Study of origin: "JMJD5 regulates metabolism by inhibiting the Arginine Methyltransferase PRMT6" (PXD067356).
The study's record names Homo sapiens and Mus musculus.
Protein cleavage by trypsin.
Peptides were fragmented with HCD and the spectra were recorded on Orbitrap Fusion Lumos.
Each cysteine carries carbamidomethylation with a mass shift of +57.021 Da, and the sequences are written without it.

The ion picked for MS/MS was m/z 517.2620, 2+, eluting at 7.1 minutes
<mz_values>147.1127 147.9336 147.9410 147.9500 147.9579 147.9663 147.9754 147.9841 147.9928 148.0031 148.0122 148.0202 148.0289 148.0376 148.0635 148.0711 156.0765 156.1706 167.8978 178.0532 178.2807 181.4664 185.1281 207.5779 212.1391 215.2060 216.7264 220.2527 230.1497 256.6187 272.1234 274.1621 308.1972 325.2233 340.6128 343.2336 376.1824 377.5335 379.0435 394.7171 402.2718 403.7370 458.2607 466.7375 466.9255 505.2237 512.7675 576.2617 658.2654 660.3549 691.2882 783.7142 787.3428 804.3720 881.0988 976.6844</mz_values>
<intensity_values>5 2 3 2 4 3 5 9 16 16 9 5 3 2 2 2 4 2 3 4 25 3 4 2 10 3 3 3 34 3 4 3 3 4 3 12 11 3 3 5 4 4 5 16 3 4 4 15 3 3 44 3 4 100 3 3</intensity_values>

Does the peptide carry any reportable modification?
No reportable modification.

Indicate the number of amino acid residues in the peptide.
9 residues.

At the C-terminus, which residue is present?
Lysine (K).

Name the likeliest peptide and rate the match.
TKIDAENDK - 99%

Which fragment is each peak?
y1 147.1127, y3 376.1824, y4 505.2237, y5 576.2617, y6 691.2882, y7 804.3720, y8(2+) 466.7375, b2 230.1497, b3 343.2336, b4 458.2607, y7-NH3 787.3428, b2-H2O 212.1391, b3-H2O 325.2233

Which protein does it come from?
Centlein (CNTLN, Q9NXG0, Homo sapiens), residues 1352 to 1360.

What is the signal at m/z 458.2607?
That's b4 at m/z 458.2607, in other words the first 4 residues (TKID), charge 1+.

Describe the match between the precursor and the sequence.
The error is +0.7 ppm, given a calculated m/z of 517.2617.

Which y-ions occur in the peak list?
y1, y3, y4, y5, y6, y7 and y8.